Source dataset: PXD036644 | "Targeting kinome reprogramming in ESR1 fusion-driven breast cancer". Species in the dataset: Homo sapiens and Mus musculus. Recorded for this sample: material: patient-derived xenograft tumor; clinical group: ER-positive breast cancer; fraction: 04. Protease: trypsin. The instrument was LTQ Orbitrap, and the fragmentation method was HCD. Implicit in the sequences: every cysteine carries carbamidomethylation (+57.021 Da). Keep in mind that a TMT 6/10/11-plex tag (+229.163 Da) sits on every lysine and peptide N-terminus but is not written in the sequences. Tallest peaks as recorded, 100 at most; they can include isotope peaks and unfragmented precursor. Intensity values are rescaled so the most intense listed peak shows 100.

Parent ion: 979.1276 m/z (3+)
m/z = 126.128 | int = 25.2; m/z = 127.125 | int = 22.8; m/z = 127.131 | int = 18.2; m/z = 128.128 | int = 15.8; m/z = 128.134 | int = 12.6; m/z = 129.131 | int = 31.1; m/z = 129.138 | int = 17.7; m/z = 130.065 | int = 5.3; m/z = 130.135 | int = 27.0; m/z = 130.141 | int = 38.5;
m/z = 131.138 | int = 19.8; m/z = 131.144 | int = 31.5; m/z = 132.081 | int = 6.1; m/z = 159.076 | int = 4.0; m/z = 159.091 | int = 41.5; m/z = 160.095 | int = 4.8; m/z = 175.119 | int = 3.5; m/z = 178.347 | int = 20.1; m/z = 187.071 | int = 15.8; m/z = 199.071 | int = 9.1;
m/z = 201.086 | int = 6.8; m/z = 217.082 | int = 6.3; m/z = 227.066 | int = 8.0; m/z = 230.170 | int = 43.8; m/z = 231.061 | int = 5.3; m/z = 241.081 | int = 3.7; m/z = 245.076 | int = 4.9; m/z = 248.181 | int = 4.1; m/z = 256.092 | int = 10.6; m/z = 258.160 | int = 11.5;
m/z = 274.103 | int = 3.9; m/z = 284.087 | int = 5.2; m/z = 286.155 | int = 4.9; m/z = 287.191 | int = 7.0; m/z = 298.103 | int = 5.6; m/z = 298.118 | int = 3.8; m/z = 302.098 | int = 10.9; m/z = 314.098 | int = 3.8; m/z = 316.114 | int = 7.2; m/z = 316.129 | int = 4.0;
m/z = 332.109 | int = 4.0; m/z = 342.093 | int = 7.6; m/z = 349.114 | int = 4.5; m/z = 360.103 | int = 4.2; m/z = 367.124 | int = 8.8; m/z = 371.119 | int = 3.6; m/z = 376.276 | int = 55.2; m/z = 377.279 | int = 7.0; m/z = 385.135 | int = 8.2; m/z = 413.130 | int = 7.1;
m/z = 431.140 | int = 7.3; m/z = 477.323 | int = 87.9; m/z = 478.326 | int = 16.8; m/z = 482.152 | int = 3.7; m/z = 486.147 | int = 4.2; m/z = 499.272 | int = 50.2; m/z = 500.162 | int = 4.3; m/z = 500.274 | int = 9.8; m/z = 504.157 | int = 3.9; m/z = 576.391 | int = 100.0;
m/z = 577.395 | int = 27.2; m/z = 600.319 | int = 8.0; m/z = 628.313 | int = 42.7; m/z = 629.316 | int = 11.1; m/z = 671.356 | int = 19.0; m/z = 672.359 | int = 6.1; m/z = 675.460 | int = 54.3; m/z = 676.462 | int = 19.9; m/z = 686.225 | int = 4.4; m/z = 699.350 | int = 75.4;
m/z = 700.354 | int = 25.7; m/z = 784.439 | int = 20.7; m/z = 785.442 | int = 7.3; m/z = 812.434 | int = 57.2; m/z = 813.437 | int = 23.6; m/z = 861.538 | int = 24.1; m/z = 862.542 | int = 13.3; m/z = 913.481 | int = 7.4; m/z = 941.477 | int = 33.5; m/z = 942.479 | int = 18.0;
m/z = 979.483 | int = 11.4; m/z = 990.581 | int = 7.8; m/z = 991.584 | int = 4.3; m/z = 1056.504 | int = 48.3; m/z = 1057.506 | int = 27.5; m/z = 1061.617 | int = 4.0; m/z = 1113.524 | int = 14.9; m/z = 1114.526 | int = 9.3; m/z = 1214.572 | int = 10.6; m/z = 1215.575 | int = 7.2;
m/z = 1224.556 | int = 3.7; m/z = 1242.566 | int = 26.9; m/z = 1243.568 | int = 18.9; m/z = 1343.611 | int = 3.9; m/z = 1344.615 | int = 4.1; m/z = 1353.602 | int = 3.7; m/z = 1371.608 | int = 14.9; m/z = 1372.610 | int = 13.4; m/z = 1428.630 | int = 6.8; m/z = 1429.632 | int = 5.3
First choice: GPDEAIEDGEEGSEDDAEWVVTK
ID confidence: high, 99%
Next best: n/a
Formula: C119[13C]8H193N27[15N]2O50 | Matched intensity: 94% | Bond coverage: 18 of 22 | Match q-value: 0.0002 | Protein match: EH domain-containing protein 2 (Ehd2, Q8BH64) | Location: 426-448 | Protein's organism: Mus musculus
Fragment annotation: 126.128 [reporter] | 127.125 [reporter] | 127.131 [reporter] | 128.128 [reporter] | 128.134 [reporter] | 129.131 [reporter] | 129.138 [reporter] | 130.135 [reporter] | 130.141 [reporter] | 131.138 [reporter] | 131.144 [reporter] | 159.076 [int(GE-CO)] | 159.091 [immonium W] | 160.095 [immonium W iso1] | 187.071 [int(GE)] | 199.071 [int(SE-H2O)] | 201.086 [int(EA)] | 217.082 [int(SE)] | 227.066 [int(DE-H2O)] | 230.170 [tag ion] | 231.061 [int(DD)] | 245.076 [int(DE)] | 256.092 [int(EGS-H2O)] | 258.160 [int(WV-CO)] | 274.103 [int(EGS)] | 284.087 [int(EDG-H2O)] | 286.155 [int(WV)] | 287.191 [b(1)] | 298.103 [int(DEA-H2O)] | 298.118 [int(EW-H2O)] | 302.098 [int(EDG)] | 314.098 [int(SED-H2O)] | 316.114 [int(DEA)] | 316.129 [int(EW)] | 332.109 [int(SED)] | 342.093 [int(EDD-H2O)] | 360.103 [int(EDD)] | 376.276 [y(1)] | 377.279 [y(1) iso1] | 431.140 [int(EDGE)] | 477.323 [y(2)] | 478.326 [y(2) iso1] | 499.272 [b(3)] | 500.274 [b(3) iso1] | 576.391 [y(3)] | 577.395 [y(3) iso1] | 600.319 [a(4)] | 628.313 [b(4)] | 629.316 [b(4) iso1] | 671.356 [a(5)] | 672.359 [a(5) iso1] | 675.460 [y(4)] | 676.462 [y(4) iso1] | 699.350 [b(5)] | 700.354 [b(5) iso1] | 784.439 [a(6)] | 785.442 [a(6) iso1] | 812.434 [b(6)] | 813.437 [b(6) iso1] | 861.538 [y(5)] | 862.542 [y(5) iso1] | 913.481 [a(7)] | 941.477 [b(7)] | 942.479 [b(7) iso1] | 990.581 [y(6)] | 991.584 [y(6) iso1] | 1056.504 [b(8)] | 1057.506 [b(8) iso1] | 1061.617 [y(7)] | 1113.524 [b(9)] | 1114.526 [b(9) iso1] | 1214.572 [a(10)] | 1215.575 [a(10) iso1] | 1224.556 [b(10)-H2O] | 1242.566 [b(10)] | 1243.568 [b(10) iso1] | 1343.611 [a(11)] | 1344.615 [a(11) iso1] | 1353.602 [b(11)-H2O] | 1371.608 [b(11)] | 1372.610 [b(11) iso1] | 1428.630 [b(12)] | 1429.632 [b(12) iso1]